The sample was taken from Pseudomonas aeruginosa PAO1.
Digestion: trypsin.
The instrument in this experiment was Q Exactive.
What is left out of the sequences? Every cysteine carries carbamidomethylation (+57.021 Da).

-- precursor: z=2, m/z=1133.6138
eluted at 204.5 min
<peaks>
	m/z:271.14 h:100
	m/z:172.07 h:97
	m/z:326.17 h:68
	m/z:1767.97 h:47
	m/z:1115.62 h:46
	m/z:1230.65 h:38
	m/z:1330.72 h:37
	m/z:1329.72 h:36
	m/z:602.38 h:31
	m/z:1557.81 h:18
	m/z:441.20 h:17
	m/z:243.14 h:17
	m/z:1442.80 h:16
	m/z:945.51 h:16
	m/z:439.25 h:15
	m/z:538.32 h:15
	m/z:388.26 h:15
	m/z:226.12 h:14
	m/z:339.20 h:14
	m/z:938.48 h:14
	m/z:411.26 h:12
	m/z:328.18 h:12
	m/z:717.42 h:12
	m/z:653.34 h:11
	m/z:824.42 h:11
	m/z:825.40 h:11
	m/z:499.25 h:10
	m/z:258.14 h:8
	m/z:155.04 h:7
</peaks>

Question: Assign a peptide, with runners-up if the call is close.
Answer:
- GNVLDPLDIVDGIDLDTLLQK - 0.99

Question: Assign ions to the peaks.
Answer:
ion	m/z
b(2)-17	155.04
b(2)	172.07
a(3)	243.14
y(2)-17	258.14
b(3)	271.14
internal-LDP	326.17
internal-VLD	328.18
y(3)	388.26
internal-LDPL	439.25
internal-DPLD	441.20
b(5)	499.25
internal-PLDIV	538.32
y(5)	602.38
internal-PLDIVD	653.34
y(6)	717.42
b(8)	824.42
y(8)	945.51
y(10)	1115.62
y(11)	1230.65
y(12)	1329.72
y(12) iso1	1330.72
y(13)	1442.80
y(14)	1557.81
y(16)	1767.97

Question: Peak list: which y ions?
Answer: y3, y5, y6, y8, y10, y11, y12, y13, y14 and y16.

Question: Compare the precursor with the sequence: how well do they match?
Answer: The deviation from the calculated m/z of 1133.6125 is +1.2 ppm.